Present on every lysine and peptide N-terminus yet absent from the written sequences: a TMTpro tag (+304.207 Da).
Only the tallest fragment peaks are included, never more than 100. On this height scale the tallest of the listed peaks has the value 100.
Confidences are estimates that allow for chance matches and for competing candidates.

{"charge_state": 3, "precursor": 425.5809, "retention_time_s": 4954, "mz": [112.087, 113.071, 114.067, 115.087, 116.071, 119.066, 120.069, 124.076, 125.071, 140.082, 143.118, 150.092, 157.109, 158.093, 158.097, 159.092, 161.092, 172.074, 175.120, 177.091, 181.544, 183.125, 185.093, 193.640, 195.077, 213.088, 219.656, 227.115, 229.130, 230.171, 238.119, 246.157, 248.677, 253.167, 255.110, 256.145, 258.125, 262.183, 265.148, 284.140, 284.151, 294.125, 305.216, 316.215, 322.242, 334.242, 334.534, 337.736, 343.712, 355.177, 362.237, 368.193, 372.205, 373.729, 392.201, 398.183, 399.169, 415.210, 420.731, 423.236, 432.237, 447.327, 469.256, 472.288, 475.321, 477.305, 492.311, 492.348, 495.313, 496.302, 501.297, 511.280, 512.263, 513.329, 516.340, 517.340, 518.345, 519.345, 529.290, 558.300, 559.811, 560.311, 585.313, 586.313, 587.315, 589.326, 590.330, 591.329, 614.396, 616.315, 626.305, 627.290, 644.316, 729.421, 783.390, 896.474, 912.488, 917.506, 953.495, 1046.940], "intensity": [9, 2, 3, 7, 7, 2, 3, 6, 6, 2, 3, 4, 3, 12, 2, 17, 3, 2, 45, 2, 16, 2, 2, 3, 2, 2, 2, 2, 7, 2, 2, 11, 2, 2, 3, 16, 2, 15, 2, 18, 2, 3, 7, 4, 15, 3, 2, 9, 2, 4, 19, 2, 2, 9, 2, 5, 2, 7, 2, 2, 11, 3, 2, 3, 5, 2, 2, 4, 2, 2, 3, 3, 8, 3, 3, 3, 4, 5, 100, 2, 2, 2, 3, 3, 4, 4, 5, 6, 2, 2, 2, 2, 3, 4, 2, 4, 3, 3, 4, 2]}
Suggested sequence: GLRDPWAR
Confidence: 0.99
Modified residues: only the fixed ones | Error: -0.6 ppm | Share of listed intensity explained: 60% | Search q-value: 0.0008 | Species: Mus musculus | Measured neutral mass: 1273.721 Da | Order taken from the database: none
Assignments: 529.290 (y4); 175.120 (y1); 362.237 (b1); 284.140 (int(PW)); 159.092 (imm. W); 256.145 (int(PW-28)); 158.093 (y1-17); 246.157 (y2); 432.237 (y3); 373.729 (b4^2+); 112.087 (imm. R-17); 512.263 (y4-17); 229.130 (y2-17); 305.216 (intact tag); 415.210 (y3-17); 475.321 (b2); 355.177 (int(PWA)); 316.215 (b3^2+); 729.421 (b4-17); 896.474 (y7-17); 157.109 (y1-18); 511.280 (y4-18); 644.316 (y5); 447.327 (a2); 334.242 (a1); 783.390 (y6-17); 614.396 (b3-17); 185.093 (int(DP-28)); 399.169 (int(DPW)); 265.148 (y4^2+); 258.125 (int(WA)); 627.290 (y5-17); 626.305 (y5-18); 213.088 (int(DP)); 392.201 (y6-17^2+)

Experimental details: Sample from Mus musculus. enzyme=trypsin. MS used: Orbitrap Fusion.